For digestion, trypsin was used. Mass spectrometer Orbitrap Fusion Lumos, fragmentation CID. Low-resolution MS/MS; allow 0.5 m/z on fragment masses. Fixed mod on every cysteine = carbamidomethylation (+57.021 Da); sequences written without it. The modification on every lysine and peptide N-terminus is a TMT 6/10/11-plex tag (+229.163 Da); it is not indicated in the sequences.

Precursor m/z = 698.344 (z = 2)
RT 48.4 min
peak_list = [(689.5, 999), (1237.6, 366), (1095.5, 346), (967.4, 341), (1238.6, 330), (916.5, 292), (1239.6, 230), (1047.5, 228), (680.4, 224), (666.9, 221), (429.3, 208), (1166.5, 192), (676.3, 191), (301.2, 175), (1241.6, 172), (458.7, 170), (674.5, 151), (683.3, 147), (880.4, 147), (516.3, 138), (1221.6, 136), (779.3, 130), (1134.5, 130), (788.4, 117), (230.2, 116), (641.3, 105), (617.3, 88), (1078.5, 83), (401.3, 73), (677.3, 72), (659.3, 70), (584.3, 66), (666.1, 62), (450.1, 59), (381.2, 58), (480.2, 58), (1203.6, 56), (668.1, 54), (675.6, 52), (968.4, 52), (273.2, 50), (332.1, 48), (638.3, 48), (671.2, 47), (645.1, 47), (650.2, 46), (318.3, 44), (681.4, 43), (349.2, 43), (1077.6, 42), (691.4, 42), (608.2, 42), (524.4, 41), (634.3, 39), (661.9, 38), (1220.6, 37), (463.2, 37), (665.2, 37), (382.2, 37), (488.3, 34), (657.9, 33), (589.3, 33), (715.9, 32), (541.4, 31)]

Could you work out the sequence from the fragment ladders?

Precursor: m/z 698.344; charge: 2+; neutral mass: 1394.673 Da.

y series read C-terminus first; origin at water plus a proton (19.018):
y? 349.2: +330.2 = a gap, left open
y? 480.2: +131.0 = M
y? 608.2: +128.0 = Q
y? 779.3: +171.1 = possibly G + N
y? 880.4: +101.1 = T
y? 967.4: +87.0 = S
y? 1095.5: +128.1 = Q
Whole peptide (MH+) minus the last y ion: 300.2 = A with the terminal +229.16

b-ion ladder, read starting at the N-terminus, from a single proton (1.007):
b1 301.2: +300.2 = A with the terminal +229.16
b2 429.3: +128.1 = Q
b3 516.3: +87.0 = S
b4 617.3: +101.0 = T
b6 788.4: +171.1 = possibly G + N
b7 916.5: +128.1 = Q
b8 1047.5: +131.0 = M
b9 1134.5: +87.0 = S
b10 1221.6: +87.1 = S
Delta mass, final b ion to full peptide (MH+ minus water): 156.1 = R

Partial sequence: AQST(171.1 Da)QMSSR.

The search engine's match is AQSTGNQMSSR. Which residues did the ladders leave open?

171.1 Da is GN, whose residues add up to 171.064.
Whole peptide: calculated 1394.678 Da, measured 1394.673.

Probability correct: 99%
Peak assignments: 273.2 = a1 | 301.2 = b1 | 332.1 = y3-NH3 | 349.2 = y3 | 401.3 = a2 | 429.3 = b2 | 463.2 = y4-NH3 | 480.2 = y4 | 488.3 = a3 | 516.3 = b3 | 589.3 = a4 | 608.2 = y5 | 617.3 = b4 | 689.5 = prec-H2O++ | 779.3 = y7 | 788.4 = b6 | 880.4 = y8 | 916.5 = b7 | 967.4 = y9 | 968.4 = y9 13C | 1047.5 = b8 | 1077.6 = y10-H2O | 1078.5 = y10-NH3 | 1095.5 = y10 | 1134.5 = b9 | 1203.6 = b10-H2O | 1221.6 = b10